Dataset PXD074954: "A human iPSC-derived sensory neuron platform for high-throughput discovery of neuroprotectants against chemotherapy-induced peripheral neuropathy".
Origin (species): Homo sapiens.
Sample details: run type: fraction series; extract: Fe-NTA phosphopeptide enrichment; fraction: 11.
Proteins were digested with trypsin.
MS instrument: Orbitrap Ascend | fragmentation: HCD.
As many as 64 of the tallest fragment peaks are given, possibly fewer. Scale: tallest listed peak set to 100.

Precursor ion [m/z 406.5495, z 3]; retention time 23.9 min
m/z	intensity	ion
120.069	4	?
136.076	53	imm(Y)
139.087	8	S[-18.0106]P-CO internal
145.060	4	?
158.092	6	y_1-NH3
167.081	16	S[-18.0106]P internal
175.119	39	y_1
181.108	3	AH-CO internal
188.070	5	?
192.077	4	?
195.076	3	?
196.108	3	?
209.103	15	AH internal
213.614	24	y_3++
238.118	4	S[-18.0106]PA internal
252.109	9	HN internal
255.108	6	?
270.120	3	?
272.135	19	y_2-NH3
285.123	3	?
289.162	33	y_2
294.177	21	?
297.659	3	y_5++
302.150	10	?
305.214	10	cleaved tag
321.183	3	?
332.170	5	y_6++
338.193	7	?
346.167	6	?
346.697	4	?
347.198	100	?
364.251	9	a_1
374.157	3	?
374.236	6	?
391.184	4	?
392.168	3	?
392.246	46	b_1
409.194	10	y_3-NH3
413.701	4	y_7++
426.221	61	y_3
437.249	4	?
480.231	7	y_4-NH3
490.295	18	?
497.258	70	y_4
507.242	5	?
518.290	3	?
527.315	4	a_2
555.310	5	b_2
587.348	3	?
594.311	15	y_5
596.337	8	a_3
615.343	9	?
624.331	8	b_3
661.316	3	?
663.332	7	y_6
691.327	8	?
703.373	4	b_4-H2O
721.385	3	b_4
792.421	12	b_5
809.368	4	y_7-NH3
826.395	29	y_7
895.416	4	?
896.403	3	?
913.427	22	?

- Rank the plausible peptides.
  - [+304.2071]-SYS[-18.0106]PAHNR (confidence 90%)